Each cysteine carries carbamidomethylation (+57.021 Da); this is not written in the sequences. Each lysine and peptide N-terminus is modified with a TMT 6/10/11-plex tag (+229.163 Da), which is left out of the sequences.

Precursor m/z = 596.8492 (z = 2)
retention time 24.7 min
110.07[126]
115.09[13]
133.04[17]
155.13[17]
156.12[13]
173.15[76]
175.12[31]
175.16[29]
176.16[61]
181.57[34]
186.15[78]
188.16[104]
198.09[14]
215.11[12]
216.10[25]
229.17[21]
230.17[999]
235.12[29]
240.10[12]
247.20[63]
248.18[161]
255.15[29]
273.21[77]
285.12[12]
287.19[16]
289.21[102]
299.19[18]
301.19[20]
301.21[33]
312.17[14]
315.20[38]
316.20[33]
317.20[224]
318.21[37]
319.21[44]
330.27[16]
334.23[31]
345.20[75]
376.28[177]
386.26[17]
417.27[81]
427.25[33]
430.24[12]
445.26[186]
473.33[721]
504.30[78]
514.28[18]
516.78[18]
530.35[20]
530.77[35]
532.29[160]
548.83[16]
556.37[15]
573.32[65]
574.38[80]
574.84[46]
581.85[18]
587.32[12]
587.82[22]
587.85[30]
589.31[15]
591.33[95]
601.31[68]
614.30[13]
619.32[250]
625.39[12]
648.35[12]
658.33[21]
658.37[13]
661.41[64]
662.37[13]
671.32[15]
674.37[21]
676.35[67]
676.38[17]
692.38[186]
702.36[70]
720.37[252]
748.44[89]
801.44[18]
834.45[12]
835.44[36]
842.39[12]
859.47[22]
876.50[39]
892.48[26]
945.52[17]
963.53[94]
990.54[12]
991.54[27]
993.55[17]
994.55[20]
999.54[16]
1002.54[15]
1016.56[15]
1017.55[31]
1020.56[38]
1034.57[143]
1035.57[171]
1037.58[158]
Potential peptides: {"SQSSTPK": "99%"}
PTMs: only the fixed ones; Molecular formula: C45[13C]8H91N11[15N]2O17; Theoretical neutral mass: 1191.6865 Da; Bonds covered: 6 of 6; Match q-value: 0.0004
Marked peaks: 198.09 internal QS-H2O; 216.10 internal QS; 230.17 tag ion; 289.21 a1; 317.20 b1; 376.28 y1; 417.27 a2; 427.25 b2-H2O; 430.24 y6-NH3^2; 445.26 b2; 473.33 y2; 504.30 a3; 514.28 b3-H2O; 532.29 b3; 556.37 y3-H2O; 574.38 y3; 587.85 precursor-H2O^2; 591.33 a4; 601.31 b4-H2O; 619.32 b4; 661.41 y4; 692.38 a5; 702.36 b5-H2O; 720.37 b5; 748.44 y5; 859.47 y6-NH3; 876.50 y6

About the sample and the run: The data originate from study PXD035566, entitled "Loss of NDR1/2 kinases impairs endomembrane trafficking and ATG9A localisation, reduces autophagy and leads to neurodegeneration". Taxonomy: Mus musculus. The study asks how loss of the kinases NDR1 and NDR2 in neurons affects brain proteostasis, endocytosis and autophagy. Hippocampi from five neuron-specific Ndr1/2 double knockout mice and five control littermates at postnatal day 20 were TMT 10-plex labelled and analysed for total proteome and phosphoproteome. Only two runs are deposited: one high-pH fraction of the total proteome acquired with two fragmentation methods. Conditions of this sample: strain: C57BL/6J background; material: hippocampus; time: postnatal day 20; extract: total proteome (phospho-enrichment flow-through), high-pH reversed-phase fraction; tmt mix: 5 control and 5 Ndr1/2 double knockout hippocampi; fraction: high-pH fraction 4. Digestion of the proteins employed trypsin. Run on Orbitrap Eclipse, fragmented with HCD.